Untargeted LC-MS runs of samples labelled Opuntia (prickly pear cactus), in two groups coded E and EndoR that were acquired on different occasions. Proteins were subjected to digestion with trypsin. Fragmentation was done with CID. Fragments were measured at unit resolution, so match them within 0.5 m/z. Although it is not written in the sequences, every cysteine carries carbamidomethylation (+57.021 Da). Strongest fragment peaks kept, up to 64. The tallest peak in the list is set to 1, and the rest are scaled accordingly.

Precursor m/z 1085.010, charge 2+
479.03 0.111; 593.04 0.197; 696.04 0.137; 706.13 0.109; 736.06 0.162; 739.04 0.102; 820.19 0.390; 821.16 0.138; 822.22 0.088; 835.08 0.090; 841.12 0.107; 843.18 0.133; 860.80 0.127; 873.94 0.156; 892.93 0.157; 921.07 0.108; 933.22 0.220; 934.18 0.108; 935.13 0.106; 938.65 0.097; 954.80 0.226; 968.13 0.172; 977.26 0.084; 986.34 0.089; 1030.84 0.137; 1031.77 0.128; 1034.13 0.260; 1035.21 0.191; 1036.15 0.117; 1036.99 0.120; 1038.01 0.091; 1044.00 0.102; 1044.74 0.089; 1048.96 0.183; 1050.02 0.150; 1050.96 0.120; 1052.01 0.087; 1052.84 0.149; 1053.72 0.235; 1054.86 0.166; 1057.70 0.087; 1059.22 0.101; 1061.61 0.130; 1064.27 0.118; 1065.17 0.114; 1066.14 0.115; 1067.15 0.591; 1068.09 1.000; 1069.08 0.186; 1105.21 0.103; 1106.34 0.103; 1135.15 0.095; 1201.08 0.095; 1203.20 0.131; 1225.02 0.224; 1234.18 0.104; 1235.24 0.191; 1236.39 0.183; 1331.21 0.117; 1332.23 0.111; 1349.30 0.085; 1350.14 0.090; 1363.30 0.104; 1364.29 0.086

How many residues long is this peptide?
The peptide is 20 residues long.

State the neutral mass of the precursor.
Applying (m/z − 1.00728) × 2 yields 2168.005 Da.

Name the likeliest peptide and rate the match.
FLSGGQSEEEATLNLNAM(+15.99)NK
ID confidence: almost certain, 99%

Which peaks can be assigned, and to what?
820.19 y7+, 954.80 y18++, 933.22 y8+, 593.04 y5+, 821.16 y7+ 13C, 1064.27 b10+, 479.03 y4+, 706.13 y6+, 934.18 y8+ 13C

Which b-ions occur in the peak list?
b10.